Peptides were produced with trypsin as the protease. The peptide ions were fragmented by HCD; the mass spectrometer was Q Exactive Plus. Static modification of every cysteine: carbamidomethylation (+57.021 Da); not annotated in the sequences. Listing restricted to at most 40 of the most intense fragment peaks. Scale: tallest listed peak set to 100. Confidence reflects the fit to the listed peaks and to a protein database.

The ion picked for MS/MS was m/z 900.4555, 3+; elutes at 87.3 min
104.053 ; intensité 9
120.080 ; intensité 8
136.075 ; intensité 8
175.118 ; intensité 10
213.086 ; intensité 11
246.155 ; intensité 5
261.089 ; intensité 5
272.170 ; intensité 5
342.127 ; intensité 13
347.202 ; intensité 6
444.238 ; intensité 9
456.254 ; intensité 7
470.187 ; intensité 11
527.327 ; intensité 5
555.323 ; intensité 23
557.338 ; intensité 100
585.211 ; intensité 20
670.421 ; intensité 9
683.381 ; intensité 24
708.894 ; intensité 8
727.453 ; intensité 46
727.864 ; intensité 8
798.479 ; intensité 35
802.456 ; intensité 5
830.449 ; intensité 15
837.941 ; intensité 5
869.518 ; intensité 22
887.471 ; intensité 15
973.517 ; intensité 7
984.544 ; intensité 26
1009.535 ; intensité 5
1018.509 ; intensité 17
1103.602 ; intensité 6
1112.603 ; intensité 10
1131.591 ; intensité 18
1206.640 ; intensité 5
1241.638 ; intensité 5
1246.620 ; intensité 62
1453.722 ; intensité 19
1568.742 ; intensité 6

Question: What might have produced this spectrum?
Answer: RDLAVQFGMLDPDEQDAAGIPLTAR 99%

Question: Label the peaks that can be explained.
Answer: 104.05 Imm-M, 120.08 Imm-F, 175.12 y1, 213.09 internal DP, 246.16 y2, 342.13 internal PDE, 347.20 y3, 444.24 b8++, 456.25 b4, 470.19 internal PDEQ, 527.33 a5, 555.32 b5, 557.34 y5, 585.21 internal PDEQD, 670.42 y6, 683.38 b6, 798.48 y8, 802.46 a7, 830.45 b7, 869.52 y9, 887.47 b8, 984.54 y10, 1018.51 b9, 1103.60 a10, 1112.60 y11, 1131.59 b10, 1241.64 y12, 1246.62 b11, 1453.72 y14, 1568.74 y15

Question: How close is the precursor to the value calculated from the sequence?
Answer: The calculated m/z is 900.4534, so the error is +2.3 ppm.

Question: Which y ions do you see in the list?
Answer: y1, y2, y3, y5, y6, y8, y9, y10, y11, y12, y14 and y15.

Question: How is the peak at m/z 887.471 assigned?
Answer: m/z 887.471 is identified as b8, representing the first 8 residues (RDLAVQFG), charge 1+.

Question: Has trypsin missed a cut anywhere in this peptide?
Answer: Yes: after R1 (1 in all).